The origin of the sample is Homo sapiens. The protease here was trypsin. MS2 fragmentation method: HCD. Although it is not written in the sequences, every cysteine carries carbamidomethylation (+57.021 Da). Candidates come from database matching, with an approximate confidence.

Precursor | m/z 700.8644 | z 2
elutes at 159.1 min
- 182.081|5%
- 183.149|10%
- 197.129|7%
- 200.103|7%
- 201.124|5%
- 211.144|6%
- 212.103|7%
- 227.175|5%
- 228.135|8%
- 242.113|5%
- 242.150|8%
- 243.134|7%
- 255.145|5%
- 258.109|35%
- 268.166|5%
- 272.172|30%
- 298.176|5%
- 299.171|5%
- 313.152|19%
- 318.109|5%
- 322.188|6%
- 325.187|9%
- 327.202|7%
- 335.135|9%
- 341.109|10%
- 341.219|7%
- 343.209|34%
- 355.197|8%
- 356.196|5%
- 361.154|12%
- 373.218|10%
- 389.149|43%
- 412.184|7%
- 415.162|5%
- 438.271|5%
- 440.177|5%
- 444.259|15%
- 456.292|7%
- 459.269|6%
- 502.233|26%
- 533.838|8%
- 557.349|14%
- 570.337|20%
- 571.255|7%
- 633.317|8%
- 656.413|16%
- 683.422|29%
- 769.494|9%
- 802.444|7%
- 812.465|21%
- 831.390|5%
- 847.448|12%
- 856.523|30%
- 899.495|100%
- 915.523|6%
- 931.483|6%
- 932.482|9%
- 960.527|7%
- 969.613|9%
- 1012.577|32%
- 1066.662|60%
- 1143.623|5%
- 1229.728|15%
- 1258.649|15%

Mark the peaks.
272.172 -> y2, 343.209 -> y3, 456.292 -> y4, 570.337 -> y5, 683.422 -> y6, 812.465 -> y7, 899.495 -> y8, 1012.577 -> y9, 1143.623 -> y10, 1258.649 -> y11, 258.109 -> b2, 389.149 -> b3, 502.233 -> b4, 831.390 -> b7, 255.145 -> y2-NH3, 571.255 -> b5-H2O, 361.154 -> a3, 201.124 -> internal LS, 228.135 -> internal IN, 243.134 -> internal EI, 299.171 -> internal NIA, 341.219 -> internal INI

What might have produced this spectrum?
[Carbamyl]-VDMLSEINIAPR
Assignment confidence: 0.99